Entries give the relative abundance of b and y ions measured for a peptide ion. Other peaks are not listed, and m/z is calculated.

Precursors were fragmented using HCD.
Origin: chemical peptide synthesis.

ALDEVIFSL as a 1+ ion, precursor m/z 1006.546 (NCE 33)
132.102 1 y1
185.128 14 b2
219.134 9 y2
300.155 45 b3
429.198 97 b4
479.286 2 y4
528.266 100 b5
641.350 15 b6
788.419 2 b7
875.451 2 b8

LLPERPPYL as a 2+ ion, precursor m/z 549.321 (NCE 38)
132.102 21 y1
227.175 8 b2
295.165 2 y2
392.218 4 y3
436.237 21 y7++
489.271 30 y4
645.372 19 y5
774.414 41 y6
871.467 100 y7

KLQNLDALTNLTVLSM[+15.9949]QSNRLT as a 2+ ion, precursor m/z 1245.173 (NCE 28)
370.245 20 b3
389.251 9 y3
484.288 7 b4
503.294 8 y4
590.326 19 y5
597.372 34 b5
712.399 100 b6
718.384 14 y6
783.436 30 b7
865.420 10 y7
896.520 61 b8
952.452 64 y8
997.568 26 b9
1065.536 64 y9
1111.611 20 b10
1124.584 14 y20++
1129.102 24 b20++
1164.604 24 y10
1185.644 67 b21++
1224.695 30 b11
1265.652 36 y11
1325.742 9 b12
1378.736 12 y12
1424.811 15 b13
1593.827 10 y14